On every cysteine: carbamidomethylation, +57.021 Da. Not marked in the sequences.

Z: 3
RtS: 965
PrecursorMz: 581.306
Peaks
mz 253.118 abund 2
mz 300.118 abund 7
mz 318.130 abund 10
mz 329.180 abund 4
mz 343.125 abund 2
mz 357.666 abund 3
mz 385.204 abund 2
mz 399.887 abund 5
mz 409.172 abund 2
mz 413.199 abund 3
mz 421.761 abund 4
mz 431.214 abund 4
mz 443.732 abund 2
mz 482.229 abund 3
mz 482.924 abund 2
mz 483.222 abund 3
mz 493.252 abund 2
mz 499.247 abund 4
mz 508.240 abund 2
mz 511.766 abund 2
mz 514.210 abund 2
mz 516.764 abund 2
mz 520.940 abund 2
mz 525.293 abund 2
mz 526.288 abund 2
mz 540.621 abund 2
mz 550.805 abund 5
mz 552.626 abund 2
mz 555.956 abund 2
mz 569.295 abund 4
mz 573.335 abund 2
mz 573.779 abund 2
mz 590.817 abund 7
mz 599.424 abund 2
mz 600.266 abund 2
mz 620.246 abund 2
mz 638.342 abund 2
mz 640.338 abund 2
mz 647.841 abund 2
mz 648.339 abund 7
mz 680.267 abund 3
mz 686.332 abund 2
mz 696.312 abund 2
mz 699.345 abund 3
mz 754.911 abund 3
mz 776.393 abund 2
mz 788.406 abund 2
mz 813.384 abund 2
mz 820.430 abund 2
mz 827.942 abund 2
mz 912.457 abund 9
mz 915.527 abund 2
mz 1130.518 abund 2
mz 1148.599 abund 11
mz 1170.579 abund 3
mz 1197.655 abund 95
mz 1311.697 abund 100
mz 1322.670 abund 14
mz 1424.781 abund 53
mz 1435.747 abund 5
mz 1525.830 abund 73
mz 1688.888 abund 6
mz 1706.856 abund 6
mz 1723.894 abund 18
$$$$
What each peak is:
573.335 y5
421.761 y7++ +IR
550.805 y9++ +EE
1197.655 y10 +P
1311.697 y11 +N
1424.781 y12 +L
1525.830 y13 +T
827.942 y14++ +E
318.130 b3 +SET
431.214 b4 +L
699.345 b12++
590.817 y10-NH3++
647.841 y11-NH3++
754.911 y13-NH3++
300.118 b3-H2O
413.199 b4-H2O
329.180 TLN internal
Assignment: SETLNPEEIRVEGLR, probability 0.99
Modifications: none; Monoisotopic mass: 1740.9006 Da; Share of listed intensity explained: 69%; Backbone bonds with an ion: 9 of 14; Protein match: Vacuolar membrane-associated protein IML1 (IML1, P47170); Protein positions: 1100-1114; Observed mass: 1740.896 Da; Residues the ladder does not order: I9-R10, V11-E12, G13-R15

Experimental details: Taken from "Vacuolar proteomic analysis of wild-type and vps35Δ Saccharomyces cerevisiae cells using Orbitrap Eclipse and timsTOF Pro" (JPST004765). The sample was prepared from Saccharomyces cerevisiae. Sample details: strain: BY4741; material: isolated vacuoles; genotype: vps35 deletion; time: stationary phase. Proteins were digested with trypsin.